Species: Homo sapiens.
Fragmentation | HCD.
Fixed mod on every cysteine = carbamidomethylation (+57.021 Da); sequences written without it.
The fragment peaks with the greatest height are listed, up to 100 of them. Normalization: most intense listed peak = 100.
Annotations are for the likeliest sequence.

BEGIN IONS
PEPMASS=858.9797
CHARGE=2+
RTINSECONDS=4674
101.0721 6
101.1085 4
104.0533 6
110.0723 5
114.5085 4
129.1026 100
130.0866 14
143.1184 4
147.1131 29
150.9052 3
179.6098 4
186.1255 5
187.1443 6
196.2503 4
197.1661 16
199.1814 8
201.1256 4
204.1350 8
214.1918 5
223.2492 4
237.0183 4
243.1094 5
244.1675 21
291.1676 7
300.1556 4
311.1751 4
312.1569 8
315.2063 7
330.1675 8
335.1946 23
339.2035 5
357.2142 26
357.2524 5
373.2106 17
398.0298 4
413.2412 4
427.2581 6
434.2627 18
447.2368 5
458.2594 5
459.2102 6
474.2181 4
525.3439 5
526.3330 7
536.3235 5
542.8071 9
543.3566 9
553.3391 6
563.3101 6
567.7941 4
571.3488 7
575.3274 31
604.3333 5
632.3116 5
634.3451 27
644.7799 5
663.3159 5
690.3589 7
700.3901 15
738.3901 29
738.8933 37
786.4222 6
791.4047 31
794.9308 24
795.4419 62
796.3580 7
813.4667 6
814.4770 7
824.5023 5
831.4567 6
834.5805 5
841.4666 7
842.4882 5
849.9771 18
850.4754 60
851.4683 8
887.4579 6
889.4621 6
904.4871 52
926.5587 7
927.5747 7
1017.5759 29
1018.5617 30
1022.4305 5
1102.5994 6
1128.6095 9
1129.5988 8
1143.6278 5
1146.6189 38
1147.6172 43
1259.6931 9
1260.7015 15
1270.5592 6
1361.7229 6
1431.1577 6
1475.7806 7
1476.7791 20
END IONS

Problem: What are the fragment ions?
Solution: 101.07 [Q immonium], 101.11 [a1], 129.10 [y1-H2O], 130.09 [y1-NH3], 147.11 [y1], 186.13 [y2-H2O], 204.14 [y2], 214.19 [a2], 291.17 [y3], 312.16 [int IDT-H2O], 330.17 [int IDT], 339.20 [b3-H2O], 357.21 [b3], 458.26 [b4], 459.21 [int DTIE], 553.34 [b5-H2O], 563.31 [b10-NH3++], 571.35 [b5], 575.33 [y5], 690.36 [y6], 700.39 [b6], 738.39 [y13++], 738.89 [y13++ isotope], 786.42 [y14-NH3++], 791.40 [y7], 794.93 [y14++], 813.47 [b7], 849.98 [precursor-H2O++], 850.48 [precursor-NH3++], 887.46 [y8-NH3], 904.49 [y8], 926.56 [b8], 1017.58 [y9], 1128.61 [y10-H2O], 1129.60 [y10-NH3], 1146.62 [y10], 1147.62 [y10 isotope], 1259.69 [y11], 1475.78 [y13]

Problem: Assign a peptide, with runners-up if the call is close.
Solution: {"KIDTIEIITDRQSGK": "99%"}

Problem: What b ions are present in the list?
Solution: b3, b4, b5, b6, b7 and b8.

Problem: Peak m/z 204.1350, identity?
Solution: The signal at m/z 204.1350 is annotated y2: the last 2 residues (GK), charge 1+.